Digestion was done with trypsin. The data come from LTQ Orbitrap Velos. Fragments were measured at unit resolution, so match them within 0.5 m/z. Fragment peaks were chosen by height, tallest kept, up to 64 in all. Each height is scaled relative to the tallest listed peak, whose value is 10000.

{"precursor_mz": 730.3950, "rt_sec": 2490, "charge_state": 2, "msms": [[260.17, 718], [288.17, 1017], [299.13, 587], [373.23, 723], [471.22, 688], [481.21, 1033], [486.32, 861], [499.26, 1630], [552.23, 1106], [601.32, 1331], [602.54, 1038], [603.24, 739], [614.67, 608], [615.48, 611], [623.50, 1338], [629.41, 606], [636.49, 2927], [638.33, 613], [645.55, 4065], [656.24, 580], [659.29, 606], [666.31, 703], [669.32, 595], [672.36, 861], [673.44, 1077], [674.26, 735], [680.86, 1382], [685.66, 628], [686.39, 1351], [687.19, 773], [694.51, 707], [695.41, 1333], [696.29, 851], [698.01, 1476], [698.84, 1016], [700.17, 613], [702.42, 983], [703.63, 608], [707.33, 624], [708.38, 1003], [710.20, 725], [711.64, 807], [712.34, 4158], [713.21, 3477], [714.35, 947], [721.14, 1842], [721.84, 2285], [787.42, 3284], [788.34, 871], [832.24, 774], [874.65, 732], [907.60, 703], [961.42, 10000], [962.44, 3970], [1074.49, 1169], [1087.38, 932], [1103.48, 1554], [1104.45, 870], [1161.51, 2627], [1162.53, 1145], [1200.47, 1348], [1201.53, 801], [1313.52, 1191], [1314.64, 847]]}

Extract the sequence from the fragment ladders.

Precursor record: m/z 730.3950 | charge 2+ | neutral mass 1458.775 Da.

Here is the y series, read from the C-terminus and starting from water plus a proton (19.018):
y2 260.17: +241.15 = a mass that would fit K/Q + L/I
y3 373.23: +113.06 = L/I
y4 486.32: +113.09 = L/I
y5 601.32: +115.00 = D
y(n) 787.42: +186.10 = a mass that would fit W, or A + D, or E + G, or S + V
y(n) 961.42: +174.00 = C(+71.04)
y(n) 1074.49: +113.07 = L/I
y(n) 1161.51: +87.02 = S
Remaining mass between the last y ion and MH+: 298.27 = an unread stretch

b ladder (N-terminus first), start = proton (1.007):
b(n) 299.13: +298.12 = an unread stretch
b(n) 499.26: +200.13 = a mass that would fit A + E, or L/I + S, or T + V
b(n) 1087.38: +588.12 = an unread stretch
b(n) 1200.47: +113.09 = L/I
b(n) 1313.52: +113.05 = L/I
From the last b ion to the whole peptide (MH+ - H2O): 128.25 = K/Q

Partial sequence: {298.12}SLC(+71.04){186.10}DLLL(K/Q). Read L as L or I.

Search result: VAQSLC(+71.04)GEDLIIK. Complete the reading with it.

298.12 = VAQ (calculated 298.164)
186.10 = GE (calculated 186.064)
Calculated mass 1458.775 Da; observed 1458.775 Da.

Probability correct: 99%
Fragment ions: 961.42: y(8)+; 712.34: b(7)-H2O+ or y(6)-H2O+; 645.55: y(11)++; 962.44: y(8)+ isotope; 787.42: y(7)+; 1161.51: y(10)+; 721.14: precursor-H2O++; 499.26: b(5)+; 680.86: y(12)++; 1200.47: b(11)+; 601.32: y(5)+; 1313.52: b(12)+; 1074.49: y(9)+; 1162.53: y(10)+ isotope; 481.21: b(5)-H2O+; 1087.38: b(10)+; 788.34: y(7)+ isotope; 486.32: y(4)+; 1314.64: b(12)+ isotope; 1201.53: b(11)+ isotope; 373.23: y(3)+; 260.17: y(2)+; 471.22: a(5)+; 299.13: b(3)+; 656.24: b(6)-NH3+